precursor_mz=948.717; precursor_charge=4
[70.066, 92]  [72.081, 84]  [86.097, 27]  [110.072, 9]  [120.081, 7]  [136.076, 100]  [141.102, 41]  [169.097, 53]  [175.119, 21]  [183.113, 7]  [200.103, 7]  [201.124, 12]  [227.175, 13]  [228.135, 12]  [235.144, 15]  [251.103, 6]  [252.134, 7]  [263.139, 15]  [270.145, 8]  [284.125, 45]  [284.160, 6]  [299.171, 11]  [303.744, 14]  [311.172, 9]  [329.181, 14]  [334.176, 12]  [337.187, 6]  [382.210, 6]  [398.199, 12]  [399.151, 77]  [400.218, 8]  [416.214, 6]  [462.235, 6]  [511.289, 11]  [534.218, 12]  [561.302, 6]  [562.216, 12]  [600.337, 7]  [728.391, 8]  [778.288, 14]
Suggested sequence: GAVTSIQAVYVPADDYTDPAPATTFAHLDATTNLER
Confidence: low, 60%
Neutral mass: 3790.839 Da
Peak identities: 136.076 Y immonium | 70.066 P immonium | 72.081 V immonium | 399.151 int(PADD) | 169.097 int(PA) | 284.125 int(PAD) | 141.102 int(PA-CO) | 86.097 L/I immonium | 175.119 y1 | 235.144 int(VY-CO) | 263.139 int(VY) | 329.181 b4 | 398.199 b5-H2O | 228.135 b3 | 562.216 int(PADDY) | 201.124 int(VT) | 334.176 int(AVY) | 511.289 b6-H2O | 299.171 int(QAV) | 110.072 H immonium | 311.172 b4-H2O | 270.145 int(PAT) | 728.391 b8 | 400.218 y3-NH3 | 183.113 int(VT-H2O) | 252.134 int(PAT-H2O) | 200.103 int(QA) | 120.081 F immonium | 416.214 b5 | 462.235 int(QAVY) | 337.187 int(PAPA)

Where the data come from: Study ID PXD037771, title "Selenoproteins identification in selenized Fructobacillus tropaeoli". Sample species: Fructobacillus tropaeoli. Digested with trypsin. The instrument was Q Exactive HF, and the fragmentation method was HCD.